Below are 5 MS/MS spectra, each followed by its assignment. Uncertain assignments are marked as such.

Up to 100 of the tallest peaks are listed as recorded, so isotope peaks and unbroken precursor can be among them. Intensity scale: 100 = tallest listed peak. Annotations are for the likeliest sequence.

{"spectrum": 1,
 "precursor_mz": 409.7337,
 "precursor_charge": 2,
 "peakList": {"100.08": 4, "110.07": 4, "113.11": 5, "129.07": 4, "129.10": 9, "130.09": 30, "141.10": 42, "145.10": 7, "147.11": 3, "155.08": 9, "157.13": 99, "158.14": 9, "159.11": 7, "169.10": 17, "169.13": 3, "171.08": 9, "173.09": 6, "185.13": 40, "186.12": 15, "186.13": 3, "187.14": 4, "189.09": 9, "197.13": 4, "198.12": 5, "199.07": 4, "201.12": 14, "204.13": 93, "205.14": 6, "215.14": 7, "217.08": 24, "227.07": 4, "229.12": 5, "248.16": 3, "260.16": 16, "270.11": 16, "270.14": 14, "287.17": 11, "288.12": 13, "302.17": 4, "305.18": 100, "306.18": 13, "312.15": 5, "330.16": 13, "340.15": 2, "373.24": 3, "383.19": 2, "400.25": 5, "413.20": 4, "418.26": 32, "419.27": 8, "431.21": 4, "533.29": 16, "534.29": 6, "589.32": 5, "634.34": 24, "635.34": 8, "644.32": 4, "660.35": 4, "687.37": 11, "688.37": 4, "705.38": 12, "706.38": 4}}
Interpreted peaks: 204.13 [y1 +K(+57.02)]; 305.18 [y2 +T]; 418.26 [y3 +L]; 533.29 [y4 +D]; 634.34 [y5 +T]; 705.38 [y6 +A]; 185.13 [b2 +LA]; 186.12 [y1-18]; 287.17 [y2-18]; 400.25 [y3-18]; 687.37 [y6-18]; 383.19 [b4-18]; 157.13 [a2]; 145.10 [AT-28 internal]; 155.08 [AT-18 internal]; 173.09 [AT internal]; 187.14 [LT-28 internal]; 189.09 [TD-28 internal]; 197.13 [LT-18 internal]; 199.07 [TD-18 internal]; 201.12 [DL-28 internal]; 215.14 [LT internal]; 217.08 [TD internal]; 229.12 [DL internal]; 270.11 [ATD-18 internal]; 288.12 [ATD internal]; 312.15 [TDL-18 internal]; 330.16 [TDL internal]; 431.21 [TDLT internal]; 158.14 [a2 iso1]; 186.13 [b2 iso1]; 205.14 [y1 iso1]; 306.18 [y2 iso1]; 419.27 [y3 iso1]; 534.29 [y4 iso1]; 635.34 [y5 iso1]; 688.37 [y6-18 iso1]; 706.38 [y6 iso1]
Call: LATDLTK(+57.02)
Confidence in the match: low, 60%
Other possibilities: none close

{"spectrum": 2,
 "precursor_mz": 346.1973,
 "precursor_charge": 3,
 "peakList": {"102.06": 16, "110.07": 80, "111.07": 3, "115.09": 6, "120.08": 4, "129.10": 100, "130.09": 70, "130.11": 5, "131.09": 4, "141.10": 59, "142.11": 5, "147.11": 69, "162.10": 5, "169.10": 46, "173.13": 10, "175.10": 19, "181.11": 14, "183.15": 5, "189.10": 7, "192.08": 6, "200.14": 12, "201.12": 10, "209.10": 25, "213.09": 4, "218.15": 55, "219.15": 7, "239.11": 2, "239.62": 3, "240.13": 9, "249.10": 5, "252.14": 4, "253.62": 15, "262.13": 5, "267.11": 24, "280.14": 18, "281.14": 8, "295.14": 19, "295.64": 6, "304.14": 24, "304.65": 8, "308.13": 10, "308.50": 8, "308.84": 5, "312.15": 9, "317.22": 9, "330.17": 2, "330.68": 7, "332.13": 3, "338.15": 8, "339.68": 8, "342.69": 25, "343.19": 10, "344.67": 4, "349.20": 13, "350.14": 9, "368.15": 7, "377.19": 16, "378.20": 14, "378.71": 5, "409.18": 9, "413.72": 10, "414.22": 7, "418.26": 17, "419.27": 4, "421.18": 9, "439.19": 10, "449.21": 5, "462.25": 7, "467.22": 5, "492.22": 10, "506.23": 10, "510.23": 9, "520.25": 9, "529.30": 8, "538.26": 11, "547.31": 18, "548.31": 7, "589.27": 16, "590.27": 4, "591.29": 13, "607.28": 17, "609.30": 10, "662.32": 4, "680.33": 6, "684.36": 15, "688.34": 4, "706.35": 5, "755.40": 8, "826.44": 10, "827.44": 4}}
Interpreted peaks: 147.11 [y1 +K]; 218.15 [y2 +A]; 317.22 [y3 +V]; 418.26 [y4 +T]; 547.31 [y5 +E]; 684.36 [y6 +H]; 342.69 [y6^2]; 755.40 [y7 +A]; 378.20 [y7^2]; 826.44 [y8 +A]; 413.72 [y8^2]; 462.25 [y9^2 +P]; 308.50 [y9^3]; 129.10 [y1-18]; 130.09 [y1-17]; 200.14 [y2-18]; 201.12 [y2-17]; 529.30 [y5-18]; 183.15 [a2]; 240.13 [PAA internal]; 280.14 [AAH internal]; 312.15 [ETV-18 internal]; 330.17 [ETV internal]; 338.15 [AHE internal]; 350.14 [HET-18 internal]; 368.15 [HET internal]; 377.19 [PAAH internal]; 409.18 [AAHE internal]; 439.19 [AHET internal]; 467.22 [HETV internal]; 506.23 [PAAHE internal]; 607.28 [PAAHET internal]; 102.06 [E immonium]; 110.07 [H immonium]; 111.07 [H immonium iso1]; 130.11 [y1-18 iso1]; 131.09 [y1-17 iso1]; 219.15 [y2 iso1]; 281.14 [AAH internal iso1]; 308.84 [y9^3 iso1]; 343.19 [y6^2 iso1]; 378.71 [y7^2 iso1]; 414.22 [y8^2 iso1]; 419.27 [y4 iso1]; 548.31 [y5 iso1]; 827.44 [y8 iso1]
Call: LPAAHETVAK
Confidence in the match: very high, 99%
Other possibilities: none close

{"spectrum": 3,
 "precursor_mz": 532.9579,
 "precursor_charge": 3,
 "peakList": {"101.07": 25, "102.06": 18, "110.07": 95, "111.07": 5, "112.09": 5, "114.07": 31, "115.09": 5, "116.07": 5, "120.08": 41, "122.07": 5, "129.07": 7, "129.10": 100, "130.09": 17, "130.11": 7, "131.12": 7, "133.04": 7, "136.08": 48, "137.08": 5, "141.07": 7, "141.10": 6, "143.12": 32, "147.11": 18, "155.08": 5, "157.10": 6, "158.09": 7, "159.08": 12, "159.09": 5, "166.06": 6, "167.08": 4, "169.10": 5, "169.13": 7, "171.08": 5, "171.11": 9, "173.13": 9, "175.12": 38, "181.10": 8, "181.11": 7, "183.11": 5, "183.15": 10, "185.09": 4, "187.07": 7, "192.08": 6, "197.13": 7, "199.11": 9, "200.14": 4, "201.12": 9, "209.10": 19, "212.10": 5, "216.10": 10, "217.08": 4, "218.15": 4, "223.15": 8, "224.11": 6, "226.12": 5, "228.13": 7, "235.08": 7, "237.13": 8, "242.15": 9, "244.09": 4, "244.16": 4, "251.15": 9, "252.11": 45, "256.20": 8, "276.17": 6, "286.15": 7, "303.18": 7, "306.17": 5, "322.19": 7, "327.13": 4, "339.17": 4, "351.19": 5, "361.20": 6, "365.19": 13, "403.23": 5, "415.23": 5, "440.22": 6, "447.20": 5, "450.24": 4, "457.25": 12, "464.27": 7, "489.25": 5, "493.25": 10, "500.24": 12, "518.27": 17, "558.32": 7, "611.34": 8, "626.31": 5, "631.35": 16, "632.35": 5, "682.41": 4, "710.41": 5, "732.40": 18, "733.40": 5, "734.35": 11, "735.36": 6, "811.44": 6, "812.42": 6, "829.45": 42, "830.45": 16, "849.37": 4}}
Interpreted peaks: 175.12 [y1 +R]; 303.18 [y2 +Q]; 518.27 [y4 +SQ]; 631.35 [y5 +L]; 732.40 [y6 +T]; 829.45 [y7 +P]; 415.23 [y7^2]; 252.11 [b2 +(+43.01)-AH]; 365.19 [b3 +I]; 493.25 [b4 +Q]; 158.09 [y1-17]; 286.15 [y2-17]; 811.44 [y7-18]; 812.42 [y7-17]; 224.11 [a2]; 101.07 [Q immonium]; 110.07 [H immonium]; 112.09 [R-17 immonium]; 120.08 [F immonium]; 111.07 [H immonium iso1]; 632.35 [y5 iso1]; 733.40 [y6 iso1]; 830.45 [y7 iso1]
Call: (+43.01)-AHIQFKPTLSQQR
Confidence in the match: high, 85%
Other possibilities: none close

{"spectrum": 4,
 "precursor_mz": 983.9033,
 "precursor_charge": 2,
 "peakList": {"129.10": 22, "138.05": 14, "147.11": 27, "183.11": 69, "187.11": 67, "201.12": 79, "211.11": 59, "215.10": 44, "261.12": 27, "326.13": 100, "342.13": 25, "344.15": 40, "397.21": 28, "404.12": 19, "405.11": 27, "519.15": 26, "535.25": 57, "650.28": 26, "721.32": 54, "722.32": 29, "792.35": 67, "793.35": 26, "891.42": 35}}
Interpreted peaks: 147.11 [y1 +K]; 535.25 [y4 +C(+57.02)EV]; 650.28 [y5 +D]; 721.32 [y6 +A]; 792.35 [y7 +A]; 891.42 [y8 +V]; 344.15 [b3 +EVD]; 129.10 [y1-18]; 211.11 [b2-18]; 326.13 [b3-18]; 201.12 [a2]; 187.11 [VD-28 internal]; 215.10 [VD internal]; 404.12 [DC(+57.02)Q internal]; 405.11 [DC(+57.02)E internal]; 519.15 [DDC(+57.02)Q internal]; 722.32 [y6 iso1]; 793.35 [y7 iso1]
Call: EVDVDDC(+57.02)QDVAADC(+57.02)EVK
Confidence in the match: high, 90%
Other possibilities: none close

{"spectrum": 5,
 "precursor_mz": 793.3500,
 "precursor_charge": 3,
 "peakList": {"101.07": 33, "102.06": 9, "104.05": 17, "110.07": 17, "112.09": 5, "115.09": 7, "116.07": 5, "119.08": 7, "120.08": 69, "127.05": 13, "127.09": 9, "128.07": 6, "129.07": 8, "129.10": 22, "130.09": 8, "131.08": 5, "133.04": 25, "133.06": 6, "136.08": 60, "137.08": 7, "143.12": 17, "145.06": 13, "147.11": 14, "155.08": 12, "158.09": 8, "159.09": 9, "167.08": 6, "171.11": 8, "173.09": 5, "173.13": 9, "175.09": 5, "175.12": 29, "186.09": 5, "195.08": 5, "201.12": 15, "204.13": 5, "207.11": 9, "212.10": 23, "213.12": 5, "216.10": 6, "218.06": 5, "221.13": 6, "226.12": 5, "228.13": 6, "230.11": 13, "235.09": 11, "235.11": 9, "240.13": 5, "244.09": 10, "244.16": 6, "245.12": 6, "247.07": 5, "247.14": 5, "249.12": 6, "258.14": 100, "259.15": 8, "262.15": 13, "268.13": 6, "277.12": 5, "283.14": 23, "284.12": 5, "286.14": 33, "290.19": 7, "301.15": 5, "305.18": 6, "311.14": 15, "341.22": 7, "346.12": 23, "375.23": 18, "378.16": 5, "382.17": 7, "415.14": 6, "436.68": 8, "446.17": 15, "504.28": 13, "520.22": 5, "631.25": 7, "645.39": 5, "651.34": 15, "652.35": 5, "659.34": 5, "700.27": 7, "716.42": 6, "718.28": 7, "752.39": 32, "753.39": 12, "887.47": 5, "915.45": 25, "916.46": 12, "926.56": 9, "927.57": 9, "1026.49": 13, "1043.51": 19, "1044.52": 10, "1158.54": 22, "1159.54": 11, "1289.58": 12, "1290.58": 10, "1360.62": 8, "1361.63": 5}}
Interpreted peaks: 175.12 [y1 +R]; 262.15 [y2 +S]; 375.23 [y3 +L]; 504.28 [y4 +E]; 651.34 [y5 +F]; 752.39 [y6 +T]; 915.45 [y7 +Y]; 1043.51 [y8 +Q]; 1158.54 [y9 +D]; 1289.58 [y10 +M]; 1360.62 [y11 +A]; 286.14 [b2 +(+57.02)-DL]; 446.17 [b3 +C(+57.02)]; 631.25 [b5 +GQ]; 718.28 [b6 +S]; 158.09 [y1-17]; 245.12 [y2-17]; 1026.49 [y8-17]; 268.13 [b2-18]; 700.27 [b6-18]; 145.06 [a1]; 258.14 [a2]; 155.08 [AT-18 internal]; 173.09 [AT internal]; 173.13 [LS-28 internal]; 186.09 [GQ internal]; 201.12 [LS internal]; 212.10 [TQ-18 internal]; 216.10 [QS internal]; 218.06 [C(+57.02)G internal]; 221.13 [TF-28 internal]; 230.11 [TQ internal]; 244.09 [DQ internal]; 247.07 [MD internal]; 249.12 [TF internal]; 277.12 [FE internal]; 301.15 [ATQ internal]; 346.12 [C(+57.02)GQ internal]; 378.16 [TFE internal]; 101.07 [Q immonium]; 102.06 [E immonium]; 104.05 [M immonium]; 112.09 [R-17 immonium]; 120.08 [F immonium]; 133.04 [C(cam) immonium]; 136.08 [Y immonium]; 137.08 [Y immonium iso1]; 259.15 [a2 iso1]; 652.35 [y5 iso1]; 753.39 [y6 iso1]; 916.46 [y7 iso1]; 1044.52 [y8 iso1]; 1159.54 [y9 iso1]; 1290.58 [y10 iso1]; 1361.63 [y11 iso1]
Call: (+57.02)-DLC(+57.02)GQSATQAMDQYTFELSR
Confidence in the match: moderate, 65%
Other possibilities: D(+57.02)LC(+57.02)GQSATQAMDQYTFELSR - very low, 5%
Positional isomers that this scan does not fully resolve.

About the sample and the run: Origin (species): Rattus norvegicus. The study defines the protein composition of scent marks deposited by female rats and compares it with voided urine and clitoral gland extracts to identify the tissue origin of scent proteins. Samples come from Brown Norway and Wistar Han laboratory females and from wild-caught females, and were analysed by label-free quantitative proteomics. The protein sample was treated with trypsin for digestion.